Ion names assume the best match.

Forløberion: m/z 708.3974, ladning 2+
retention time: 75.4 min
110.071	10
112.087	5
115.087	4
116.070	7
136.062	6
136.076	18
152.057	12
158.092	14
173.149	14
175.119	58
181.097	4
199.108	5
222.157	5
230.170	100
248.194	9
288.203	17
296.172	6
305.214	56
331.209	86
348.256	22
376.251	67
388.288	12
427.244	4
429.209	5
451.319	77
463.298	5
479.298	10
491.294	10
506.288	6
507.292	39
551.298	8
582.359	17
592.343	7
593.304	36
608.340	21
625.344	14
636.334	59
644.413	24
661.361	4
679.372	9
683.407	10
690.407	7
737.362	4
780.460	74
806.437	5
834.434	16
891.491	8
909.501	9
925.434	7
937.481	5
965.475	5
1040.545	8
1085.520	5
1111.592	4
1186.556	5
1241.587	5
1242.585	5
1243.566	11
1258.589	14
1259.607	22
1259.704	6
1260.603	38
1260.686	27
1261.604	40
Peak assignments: 451.319 -> y1, 582.359 -> y2, 683.407 -> y3, 780.460 -> y4, 909.501 -> y5, 1040.545 -> y6, 376.251 -> b1, 507.292 -> b2, 636.334 -> b3, 834.434 -> b5, 965.475 -> b6, 891.491 -> y5-H2O, 348.256 -> a1, 479.298 -> a2, 608.340 -> a3, 806.437 -> a5, 937.481 -> a6, 305.214 -> intact tag
Leading candidate: (tmtpro)-AMEPTMK(tmtpro)
Confidence: 0.99
Formula: C49[13C]14H108N10[15N]4O17S2 | Theoretical neutral mass: 1414.7809 Da | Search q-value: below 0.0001 | Taxon: Homo sapiens | Precursor neutral mass: 1414.780 Da

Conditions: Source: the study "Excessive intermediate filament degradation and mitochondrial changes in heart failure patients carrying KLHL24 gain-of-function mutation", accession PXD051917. This sample is of Homo sapiens origin. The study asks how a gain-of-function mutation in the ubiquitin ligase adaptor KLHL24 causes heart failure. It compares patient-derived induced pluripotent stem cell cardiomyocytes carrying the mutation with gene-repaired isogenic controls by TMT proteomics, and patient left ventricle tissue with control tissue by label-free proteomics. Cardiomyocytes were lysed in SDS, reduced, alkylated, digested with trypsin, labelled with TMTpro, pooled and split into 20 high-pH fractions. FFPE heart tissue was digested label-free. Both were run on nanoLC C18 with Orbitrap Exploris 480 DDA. Digest: trypsin. Peptides were fragmented with HCD and the spectra were recorded on Orbitrap Exploris 480.